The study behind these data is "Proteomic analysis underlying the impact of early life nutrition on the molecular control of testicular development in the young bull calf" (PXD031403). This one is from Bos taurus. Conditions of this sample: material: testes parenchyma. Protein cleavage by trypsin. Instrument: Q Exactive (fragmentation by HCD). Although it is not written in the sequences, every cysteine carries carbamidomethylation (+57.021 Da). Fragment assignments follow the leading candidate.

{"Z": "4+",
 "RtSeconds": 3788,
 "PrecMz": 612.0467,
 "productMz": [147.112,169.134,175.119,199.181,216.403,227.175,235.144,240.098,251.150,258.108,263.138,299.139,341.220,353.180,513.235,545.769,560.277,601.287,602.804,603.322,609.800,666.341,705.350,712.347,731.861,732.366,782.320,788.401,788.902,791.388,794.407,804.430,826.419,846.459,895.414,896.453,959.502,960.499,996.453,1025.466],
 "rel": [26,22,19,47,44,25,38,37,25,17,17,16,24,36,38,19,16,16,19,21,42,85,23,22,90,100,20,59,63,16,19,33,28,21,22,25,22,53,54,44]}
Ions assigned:
175.119 → y1 +R
712.347 → y6
1025.466 → y9 +PTD
513.235 → y9 2+
705.350 → b6
353.180 → b6 2+
804.430 → b7 +V
560.277 → b10 2+ +MSP
169.134 → a2
Peptide call: VPHLEEVMSPVTTPTDEDVGHR [high]
Chemical formula: C104H165N29O37S; Theoretical neutral mass: 2444.1642 Da; Precursor error: -2.7 ppm; Matched intensity: 19%; Bond coverage: 6 of 21; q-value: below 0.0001; Taxon: Bos taurus; Order taken from the database: V1-E6, M8-P10, V11-T13, P14-D16, E17-H21